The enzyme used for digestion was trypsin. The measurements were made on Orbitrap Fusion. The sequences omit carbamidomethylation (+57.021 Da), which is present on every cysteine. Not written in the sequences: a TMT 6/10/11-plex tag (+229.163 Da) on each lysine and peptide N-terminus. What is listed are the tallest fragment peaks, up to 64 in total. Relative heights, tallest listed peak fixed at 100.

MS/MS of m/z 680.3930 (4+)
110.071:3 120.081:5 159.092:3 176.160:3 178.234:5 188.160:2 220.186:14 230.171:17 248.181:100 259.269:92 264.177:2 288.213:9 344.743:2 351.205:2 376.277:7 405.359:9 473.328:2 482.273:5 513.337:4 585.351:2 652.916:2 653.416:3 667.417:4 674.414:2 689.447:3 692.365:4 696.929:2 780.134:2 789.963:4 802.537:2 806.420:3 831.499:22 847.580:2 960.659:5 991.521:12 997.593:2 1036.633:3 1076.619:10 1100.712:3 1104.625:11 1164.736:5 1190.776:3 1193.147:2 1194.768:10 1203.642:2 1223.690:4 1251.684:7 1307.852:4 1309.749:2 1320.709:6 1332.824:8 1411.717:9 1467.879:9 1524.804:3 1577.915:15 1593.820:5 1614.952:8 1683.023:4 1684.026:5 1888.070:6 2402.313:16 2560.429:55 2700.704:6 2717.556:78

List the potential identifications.
KEDCLFCLSFLNKK [very strong, 99%]

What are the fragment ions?
b3 831.499, intact tag 230.171, b5 1104.625, a5 1076.619, y6 1194.768, b7 1411.717, y8 1467.879, y9 1614.952, y1 376.277, b6 1251.684, y11 1888.070, y4 960.659, b9-H2O 1593.820, imm. F 120.081, a6 1223.690, y7 1307.852, b8 1524.804, b9 2+ 806.420, y3 847.580

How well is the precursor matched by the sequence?
m/z (calc) = 680.3928; error = +0.3 ppm.